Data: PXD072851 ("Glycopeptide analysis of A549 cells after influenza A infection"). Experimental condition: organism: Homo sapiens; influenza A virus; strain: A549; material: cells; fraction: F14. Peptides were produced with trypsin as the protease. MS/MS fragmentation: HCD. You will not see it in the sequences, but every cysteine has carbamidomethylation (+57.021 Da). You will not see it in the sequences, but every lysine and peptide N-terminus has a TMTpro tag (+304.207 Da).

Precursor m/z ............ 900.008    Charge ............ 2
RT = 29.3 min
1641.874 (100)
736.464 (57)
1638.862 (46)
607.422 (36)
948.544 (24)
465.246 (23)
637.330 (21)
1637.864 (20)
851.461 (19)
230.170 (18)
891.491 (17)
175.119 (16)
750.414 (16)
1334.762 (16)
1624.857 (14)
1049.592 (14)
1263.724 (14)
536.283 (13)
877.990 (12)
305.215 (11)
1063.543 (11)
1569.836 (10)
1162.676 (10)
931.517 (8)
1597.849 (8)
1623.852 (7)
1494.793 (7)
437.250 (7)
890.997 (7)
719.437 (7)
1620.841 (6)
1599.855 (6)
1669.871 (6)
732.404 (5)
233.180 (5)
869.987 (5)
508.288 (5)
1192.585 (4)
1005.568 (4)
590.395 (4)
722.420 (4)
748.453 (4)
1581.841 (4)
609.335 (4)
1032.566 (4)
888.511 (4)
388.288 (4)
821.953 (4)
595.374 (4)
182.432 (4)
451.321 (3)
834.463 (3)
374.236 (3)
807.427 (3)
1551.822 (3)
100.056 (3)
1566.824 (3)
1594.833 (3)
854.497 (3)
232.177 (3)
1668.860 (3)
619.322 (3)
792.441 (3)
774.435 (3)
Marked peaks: 175.119: y1 | 305.215: whole tag | 437.250: a1 | 465.246: b1 | 508.288: a2 | 536.283: b2 | 590.395: y2-17 | 607.422: y2 | 609.335: a3 | 619.322: b3-18 | 637.330: b3 | 719.437: y3-17 | 722.420: a4 | 732.404: b4-18 | 736.464: y3 | 750.414: b4 | 774.435: int PDEK | 834.463: y4-17 | 851.461: b5 | 890.997: parent-18^2+ | 891.491: parent-17^2+ | 931.517: y5-17 | 948.544: y5 | 1032.566: y6-17 | 1049.592: y6 | 1063.543: b7 | 1162.676: y7 | 1192.585: b8 | 1263.724: y8 | 1334.762: y9
Sequence: CATITPDEKR
How sure: almost certain
PTMs: only the fixed ones
Molecular formula: C64[13C]14H133N17[15N]4O24S
Theoretical neutral mass: 1797.9904 Da
Matched intensity: 54%
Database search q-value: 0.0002
Source protein: Isocitrate dehydrogenase [NADP] cytoplasmic (IDH1, O75874)
Protein positions: 73-82
Protein's organism: Homo sapiens
Neutral mass: 1798.001 Da
Order not fixed by the main ion series: P6-D7